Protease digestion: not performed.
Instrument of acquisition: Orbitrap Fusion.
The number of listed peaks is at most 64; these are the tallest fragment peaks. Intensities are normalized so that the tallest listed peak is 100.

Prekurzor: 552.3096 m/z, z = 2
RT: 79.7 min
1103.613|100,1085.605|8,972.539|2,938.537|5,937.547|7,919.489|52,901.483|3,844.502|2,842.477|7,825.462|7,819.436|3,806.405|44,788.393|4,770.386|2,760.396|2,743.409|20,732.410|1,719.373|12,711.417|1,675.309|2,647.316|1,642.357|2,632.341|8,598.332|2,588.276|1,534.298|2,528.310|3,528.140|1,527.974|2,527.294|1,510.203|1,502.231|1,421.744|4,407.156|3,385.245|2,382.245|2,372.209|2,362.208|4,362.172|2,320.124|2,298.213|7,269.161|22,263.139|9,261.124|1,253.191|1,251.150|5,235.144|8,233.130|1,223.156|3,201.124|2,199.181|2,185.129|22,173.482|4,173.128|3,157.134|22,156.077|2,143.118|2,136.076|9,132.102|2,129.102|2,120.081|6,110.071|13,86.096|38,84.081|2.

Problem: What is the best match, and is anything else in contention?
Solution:
1. ALLSSYSIHL 99%

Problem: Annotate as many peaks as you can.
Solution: 1103.613 = precursor | 919.489 = y8 | 806.405 = y7 | 86.096 = imm L/I | 157.134 = a2 | 269.161 = y2 | 185.129 = b2 | 110.071 = imm H | 719.373 = y6 | 136.076 = imm Y | 632.341 = y5 | 298.213 = b3 | 251.150 = y2-H2O | 788.393 = y7-H2O | 901.483 = y8-H2O | 173.128 = int(LS-CO) | 382.245 = y3 | 385.245 = b4 | 132.102 = y1 | 201.124 = int(LS)

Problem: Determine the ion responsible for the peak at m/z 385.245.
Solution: Ion b4 is the peak at m/z 385.245: the first 4 residues (ALLS), charge 1+.